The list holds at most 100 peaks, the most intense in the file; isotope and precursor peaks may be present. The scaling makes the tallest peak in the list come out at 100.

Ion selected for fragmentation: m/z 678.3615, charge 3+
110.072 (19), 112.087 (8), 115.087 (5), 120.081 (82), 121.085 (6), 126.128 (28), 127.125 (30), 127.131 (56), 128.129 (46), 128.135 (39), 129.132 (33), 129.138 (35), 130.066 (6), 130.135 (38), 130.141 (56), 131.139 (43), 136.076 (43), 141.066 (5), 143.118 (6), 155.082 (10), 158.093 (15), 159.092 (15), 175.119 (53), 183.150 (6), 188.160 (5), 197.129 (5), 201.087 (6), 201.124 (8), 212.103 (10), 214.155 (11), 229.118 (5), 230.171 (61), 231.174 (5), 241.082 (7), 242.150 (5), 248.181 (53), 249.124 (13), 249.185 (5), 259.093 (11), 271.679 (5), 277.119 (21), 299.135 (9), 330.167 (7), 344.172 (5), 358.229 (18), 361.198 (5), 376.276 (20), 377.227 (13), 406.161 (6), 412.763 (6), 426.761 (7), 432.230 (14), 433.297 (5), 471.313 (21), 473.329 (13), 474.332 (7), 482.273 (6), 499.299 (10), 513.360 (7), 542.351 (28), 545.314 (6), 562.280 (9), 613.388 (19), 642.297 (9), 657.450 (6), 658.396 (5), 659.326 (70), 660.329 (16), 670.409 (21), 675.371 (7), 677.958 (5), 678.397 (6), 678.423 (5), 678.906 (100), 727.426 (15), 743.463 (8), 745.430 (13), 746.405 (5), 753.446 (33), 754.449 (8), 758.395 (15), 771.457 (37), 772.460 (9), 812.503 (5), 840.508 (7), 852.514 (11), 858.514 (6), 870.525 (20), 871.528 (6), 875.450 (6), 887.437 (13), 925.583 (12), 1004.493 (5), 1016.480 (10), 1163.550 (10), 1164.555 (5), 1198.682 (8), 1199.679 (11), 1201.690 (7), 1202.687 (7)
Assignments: y1 +R = 175.12, y2 +W = 361.20, y5 +PSN = 659.33, y5^2 = 330.17, y6 +V = 758.40, y7 +E = 887.44, y8 +E = 1016.48, y9 +F = 1163.55, b1 +[+229.1629]-Q = 358.23, b2 +I = 471.31, b3 +A = 542.35, b4 +A = 613.39, b5 +G = 670.41, b6 +T = 771.46, b7 +V = 870.53, y1-17 = 158.09, y2-17 = 344.17, y5-17 = 642.30, b6-18 = 753.45, b7-18 = 852.51, a6 = 743.46, internal-VP = 197.13, internal-TV = 201.12, internal-EV = 229.12, internal-EE-18 = 241.08, internal-FE-28 = 249.12, internal-EE = 259.09, internal-FE = 277.12, internal-PSN = 299.14, internal-FEE = 406.16, imm. R-17 = 112.09, imm. F = 120.08, imm. W = 159.09, whole tag = 230.17, reporter = 126.13, reporter = 127.13, reporter = 127.13, reporter = 128.13, reporter = 128.14, reporter = 129.13, reporter = 129.14, reporter = 130.14, reporter = 130.14, reporter = 131.14, imm. F isotope = 121.09, whole tag isotope = 231.17, y5 isotope = 660.33, b6-18 isotope = 754.45, b6 isotope = 772.46, b7 isotope = 871.53, y9 isotope = 1164.56
Best candidate: [+229.1629]-QIAAGTVFEEVPSNWR
Confidence: 99%
Other candidates: none found
Formula: C89[13C]4H142N23[15N]O27 | Calculated monoisotopic mass: 2032.0581 Da | Bonds covered: 13 of 15 | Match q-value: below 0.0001 | Protein match: Rubredoxin (rubR, Q8KPP5) | Position in protein: 60-75 | Observed mass: 2032.063 Da | Residues the ladder does not order: P12-N14

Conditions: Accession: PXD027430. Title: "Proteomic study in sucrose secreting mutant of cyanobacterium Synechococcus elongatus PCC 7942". The sample was prepared from Synechococcus elongatus PCC 7942 = FACHB-805. Experimental condition: strain: PCC 7942. The proteins were cleaved with trypsin. Spectra from Q Exactive HF.